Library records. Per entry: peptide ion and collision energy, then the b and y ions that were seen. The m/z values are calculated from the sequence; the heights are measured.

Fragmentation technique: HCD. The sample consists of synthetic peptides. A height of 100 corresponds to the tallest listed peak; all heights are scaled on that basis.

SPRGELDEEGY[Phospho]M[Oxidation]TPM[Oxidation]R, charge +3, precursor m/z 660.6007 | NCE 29
175.119	30	y1+
185.092	3	b2+
210.107	7	y3++
264.132	2	b5++
320.674	3	b6++
322.154	7	y2+
334.149	3	y5++
341.193	6	b3+
378.188	19	b7++
398.215	2	b4+
419.207	100	y3+
442.709	13	b8++
484.174	17	y7++
507.230	8	b9++
520.255	40	y4+
527.257	28	b5+
535.741	7	b10++
548.696	5	y8++
657.256	7	b11++
667.290	26	y5+
730.774	2	b12++
755.368	54	b7+
884.411	36	b8+
903.342	15	b15++
910.320	6	y6+
967.341	15	y7+
1013.453	22	b9+
1070.475	9	b10+
1313.505	2	b11+

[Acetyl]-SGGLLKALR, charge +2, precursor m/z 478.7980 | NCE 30
175.119	24	y1+
187.071	6	b2+
244.093	92	b3+
244.171	2	y4++
288.203	10	y2+
300.713	15	y5++
357.177	58	b4+
357.255	16	y6++
359.240	52	y3+
385.766	25	y7++
414.277	98	y8++
487.335	99	y4+
600.419	100	y5+
669.393	9	b7+
713.503	17	y6+
770.525	10	y7+
782.477	4	b8+
827.546	21	y8+

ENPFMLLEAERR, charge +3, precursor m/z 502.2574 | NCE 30
166.114	2	y2++
175.119	4	y1+
244.093	5	b2+
266.154	2	y4++
331.220	5	y2+
387.217	5	y6++
443.759	14	y7++
509.279	36	y8++
531.300	2	y4+
582.813	36	y9++
631.340	100	y10++
660.342	1	y5+
688.361	3	y11++

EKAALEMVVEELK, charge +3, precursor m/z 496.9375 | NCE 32
147.113	10	y1+
258.145	5	b2+
260.197	24	y2+
309.179	8	y5++
329.182	3	b3+
358.713	1	y6++
389.239	12	y3+
400.219	4	b4+
513.303	6	b5+
518.282	41	y4+
615.308	2	b11++
617.350	100	y5+
642.346	21	b6+
680.381	2	y12++
716.419	49	y6+
773.386	21	b7+
847.459	23	y7+
872.455	3	b8+

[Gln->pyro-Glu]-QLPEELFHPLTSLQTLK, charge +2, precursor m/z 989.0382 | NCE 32
147.113	24	y1+
225.123	1	b2+
260.197	18	y2+
322.176	13	b3+
361.245	24	y3+
451.219	19	b4+
489.303	11	y4+
500.806	2	y9++
569.335	11	y10++
580.261	69	b5+
602.387	5	y5+
642.869	2	y11++
688.348	1	b12++
689.419	9	y6+
693.345	33	b6+
699.411	4	y12++
763.932	4	y13++
790.467	11	y7+
840.414	6	b7+
859.443	2	b15++
876.980	13	y15++
903.551	7	y8+
977.473	29	b8+
1000.604	100	y9+
1074.526	1	b9+
1137.663	27	y10+
1187.609	4	b10+
1284.731	15	y11+
1288.657	3	b11+
1375.689	4	b12+
1397.815	4	y12+
1488.773	6	b13+
1526.858	1	y13+
1616.832	5	b14+
1717.880	3	b15+
1830.964	1	b16+

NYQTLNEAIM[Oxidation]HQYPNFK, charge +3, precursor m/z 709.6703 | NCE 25
147.113	3	y1+
278.114	35	b2+
294.181	4	y2+
406.172	24	b3+
408.224	2	y3+
467.233	2	y7++
505.277	22	y4+
507.220	8	b4+
540.750	3	y8++
597.292	6	y9++
620.304	1	b5+
632.811	9	y10++
666.306	10	b11++
668.340	8	y5+
697.332	9	y11++
754.354	43	y12++
796.399	3	y6+
810.896	37	y13++
861.419	100	y14++
925.449	81	y15++
933.458	7	y7+
990.949	2	b16++
1006.980	2	y16++
1080.493	4	y8+
1193.577	2	y9+
1264.614	2	y10+

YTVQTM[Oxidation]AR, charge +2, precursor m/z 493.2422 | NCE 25
175.119	4	y1+
246.156	5	y2+
265.118	58	b2+
311.652	6	y5++
361.187	36	y6++
364.187	3	b3+
393.191	8	y3+
411.711	9	y7++
492.245	5	b4+
494.239	52	y4+
593.293	1	b5+
622.298	89	y5+
721.366	100	y6+
822.414	25	y7+

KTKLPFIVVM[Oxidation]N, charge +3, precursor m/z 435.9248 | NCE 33
133.061	100	y1+
230.150	10	b2+
280.096	14	y2+
284.694	3	b5++
379.165	2	y3+
414.771	26	b7++
464.305	47	b8++
471.329	16	b4+
513.839	8	b9++
568.382	2	b5+
587.357	2	b10++
715.450	7	b6+
828.534	12	b7+
927.603	18	b8+
1026.671	2	b9+

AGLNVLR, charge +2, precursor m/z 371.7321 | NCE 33
129.066	10	b2+
175.119	89	y1+
242.150	2	b3+
288.203	21	y2+
387.271	30	y3+
501.314	100	y4+
614.398	21	y5+
671.420	41	y6+